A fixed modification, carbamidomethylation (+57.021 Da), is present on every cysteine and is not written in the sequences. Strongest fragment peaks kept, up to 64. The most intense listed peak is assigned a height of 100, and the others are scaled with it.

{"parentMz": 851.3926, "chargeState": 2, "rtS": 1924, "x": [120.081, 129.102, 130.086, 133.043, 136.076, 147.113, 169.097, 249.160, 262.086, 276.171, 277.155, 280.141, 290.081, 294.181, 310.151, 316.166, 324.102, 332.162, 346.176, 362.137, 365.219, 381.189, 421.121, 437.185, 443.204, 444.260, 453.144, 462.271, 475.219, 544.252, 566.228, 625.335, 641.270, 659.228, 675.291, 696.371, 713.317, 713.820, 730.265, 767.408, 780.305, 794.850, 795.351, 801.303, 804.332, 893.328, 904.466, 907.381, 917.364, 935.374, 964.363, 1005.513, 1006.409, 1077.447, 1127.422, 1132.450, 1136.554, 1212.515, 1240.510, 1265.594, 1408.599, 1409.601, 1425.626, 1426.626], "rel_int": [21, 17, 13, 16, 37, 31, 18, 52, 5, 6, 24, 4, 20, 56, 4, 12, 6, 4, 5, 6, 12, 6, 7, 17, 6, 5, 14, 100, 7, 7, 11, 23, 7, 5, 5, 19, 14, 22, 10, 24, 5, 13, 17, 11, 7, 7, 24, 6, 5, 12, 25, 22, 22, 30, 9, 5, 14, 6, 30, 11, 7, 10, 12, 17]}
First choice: IYCEMTHAAYPAFK (confidence 99%)
Calculated mass: 1700.7691 Da; Bonds covered: 13 of 13; Precursor neutral mass: 1700.771 Da
Marked peaks: [(462.271, "y4"), (294.181, "y2"), (249.160, "a2"), (136.076, "Imm-Y"), (147.113, "y1"), (1240.510, "b10"), (1077.447, "b9"), (767.408, "y7"), (904.466, "y8"), (277.155, "b2"), (625.335, "y5"), (713.820, "y12++ isotope"), (1006.409, "b8"), (1005.513, "y9"), (120.081, "Imm-F"), (290.081, "int(CE)"), (696.371, "y6"), (169.097, "int(PA)"), (437.185, "b3"), (129.102, "y1-H2O"), (1426.626, "y12 isotope"), (795.351, "y13++ isotope"), (133.043, "Imm-C(cam)"), (1136.554, "y10"), (713.317, "y12++"), (453.144, "int(YCE)"), (794.850, "y13++"), (130.086, "y1-NH3"), (365.219, "y3"), (316.166, "int(PAF)"), (1425.626, "y12"), (935.374, "b7"), (1265.594, "y11"), (566.228, "b4"), (1409.601, "b12 isotope"), (421.121, "int(CEM)"), (1408.599, "b12"), (324.102, "int(YC)"), (443.204, "int(HAAY)"), (381.189, "int(THAA)"), (276.171, "y2-H2O"), (907.381, "a7"), (1212.515, "a10"), (362.137, "int(EMT)"), (444.260, "y4-H2O"), (262.086, "int(CE-CO)"), (917.364, "b7-H2O"), (780.305, "b6-H2O"), (332.162, "int(AYP)"), (280.141, "int(HAA)"), (310.151, "int(THA)")]

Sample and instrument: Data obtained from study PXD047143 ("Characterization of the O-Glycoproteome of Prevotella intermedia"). Material from Prevotella intermedia ATCC 25611 = DSM 20706 was analysed. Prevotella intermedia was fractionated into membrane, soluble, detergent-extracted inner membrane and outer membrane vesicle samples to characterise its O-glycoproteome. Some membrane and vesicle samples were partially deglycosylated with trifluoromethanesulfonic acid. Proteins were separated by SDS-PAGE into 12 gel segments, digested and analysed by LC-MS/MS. The sample: strain: ATCC 25611. Proteins were digested with trypsin. Acquisition instrument: Orbitrap Fusion Lumos.